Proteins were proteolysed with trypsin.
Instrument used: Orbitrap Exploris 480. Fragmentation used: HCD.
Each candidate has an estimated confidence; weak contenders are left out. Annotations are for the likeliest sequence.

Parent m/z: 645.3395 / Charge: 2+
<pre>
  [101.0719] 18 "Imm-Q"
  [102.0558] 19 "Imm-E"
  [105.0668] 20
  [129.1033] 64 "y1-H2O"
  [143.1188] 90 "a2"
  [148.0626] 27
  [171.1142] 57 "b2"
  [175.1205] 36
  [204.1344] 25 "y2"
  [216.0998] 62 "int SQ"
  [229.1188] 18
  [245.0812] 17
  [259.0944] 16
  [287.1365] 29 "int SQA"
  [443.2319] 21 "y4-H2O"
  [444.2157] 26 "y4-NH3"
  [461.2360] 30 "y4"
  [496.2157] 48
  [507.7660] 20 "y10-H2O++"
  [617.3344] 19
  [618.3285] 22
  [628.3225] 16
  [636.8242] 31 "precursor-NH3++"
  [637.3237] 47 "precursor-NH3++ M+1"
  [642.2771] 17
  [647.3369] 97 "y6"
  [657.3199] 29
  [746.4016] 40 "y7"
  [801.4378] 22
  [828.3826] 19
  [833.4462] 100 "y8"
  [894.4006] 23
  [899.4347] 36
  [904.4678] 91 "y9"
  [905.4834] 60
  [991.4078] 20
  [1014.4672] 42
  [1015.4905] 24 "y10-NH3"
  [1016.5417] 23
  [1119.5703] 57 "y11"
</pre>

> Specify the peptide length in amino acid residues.
13 amino acid residues.

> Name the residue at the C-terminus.
Lysine, i.e. K.

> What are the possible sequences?
AVSQASVSVQEGK
Assignment confidence: 0.99